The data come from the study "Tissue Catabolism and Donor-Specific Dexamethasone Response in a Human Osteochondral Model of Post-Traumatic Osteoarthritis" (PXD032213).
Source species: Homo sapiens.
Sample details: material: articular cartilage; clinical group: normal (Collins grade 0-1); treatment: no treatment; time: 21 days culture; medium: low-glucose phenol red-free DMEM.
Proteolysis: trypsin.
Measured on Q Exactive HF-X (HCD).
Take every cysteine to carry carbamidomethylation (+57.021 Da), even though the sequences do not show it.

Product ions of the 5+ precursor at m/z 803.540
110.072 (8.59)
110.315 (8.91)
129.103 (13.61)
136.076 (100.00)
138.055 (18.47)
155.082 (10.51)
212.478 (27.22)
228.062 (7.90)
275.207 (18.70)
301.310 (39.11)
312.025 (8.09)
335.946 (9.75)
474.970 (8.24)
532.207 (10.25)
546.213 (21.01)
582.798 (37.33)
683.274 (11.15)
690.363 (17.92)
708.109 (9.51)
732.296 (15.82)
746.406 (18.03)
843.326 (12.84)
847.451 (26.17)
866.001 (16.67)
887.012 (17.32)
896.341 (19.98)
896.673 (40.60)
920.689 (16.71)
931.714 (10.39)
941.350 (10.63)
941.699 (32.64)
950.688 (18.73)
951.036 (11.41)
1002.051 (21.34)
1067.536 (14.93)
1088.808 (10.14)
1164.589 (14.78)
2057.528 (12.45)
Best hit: CALGSHGCQ[Ammonia-loss]HICVSDGAASYHCDCYPGYTLNEDKK
Confidence in the match: long shot
Other candidates: none
Precursor neutral mass: 4012.664 Da
Ion assignments: 110.072 immonium H, 129.103 y1-18, 136.076 immonium Y, 155.082 int. PG, 275.207 y2, 546.213 b10^2+, 582.798 y10^2+, 732.296 b13^2+, 746.406 y6, 843.326 b8, 847.451 y7, 896.341 b24^3+, 896.673 b24^3+ M+1, 950.688 b25^3+, 1002.051 b27^3+, 1067.536 y9, 1164.589 y10